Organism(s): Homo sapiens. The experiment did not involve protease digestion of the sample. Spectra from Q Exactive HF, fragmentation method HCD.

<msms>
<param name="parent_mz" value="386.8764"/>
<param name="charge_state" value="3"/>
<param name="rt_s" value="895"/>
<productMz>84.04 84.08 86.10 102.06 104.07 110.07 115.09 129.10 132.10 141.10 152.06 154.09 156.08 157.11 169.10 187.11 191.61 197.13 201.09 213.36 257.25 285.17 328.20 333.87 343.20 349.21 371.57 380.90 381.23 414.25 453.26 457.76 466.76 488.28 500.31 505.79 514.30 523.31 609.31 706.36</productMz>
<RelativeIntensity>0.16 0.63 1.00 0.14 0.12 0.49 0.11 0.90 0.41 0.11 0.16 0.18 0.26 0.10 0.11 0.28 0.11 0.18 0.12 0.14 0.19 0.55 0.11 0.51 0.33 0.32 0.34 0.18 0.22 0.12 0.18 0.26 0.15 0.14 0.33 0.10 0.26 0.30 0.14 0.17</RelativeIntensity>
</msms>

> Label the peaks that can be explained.
156.08 (y1), 609.31 (y5), 706.36 (y6), 285.17 (b2), 191.61 (b3^2+), 453.26 (b4), 466.76 (b8^2+), 84.04 (imm E-18), 102.06 (imm E), 110.07 (imm H)

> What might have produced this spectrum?
RQPAPPREAH
Reliability: 99%

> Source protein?
Large ribosomal subunit protein eL21 (RPL21, P46778), residues 130 to 139.

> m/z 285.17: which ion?
The ion b2 accounts for m/z 285.17: the first 2 residues (RQ), charge 1+.

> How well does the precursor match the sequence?
The theoretical value, m/z 386.8757, yields a relative error of +1.7 ppm.

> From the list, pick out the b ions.
b2, b3, b4 and b8.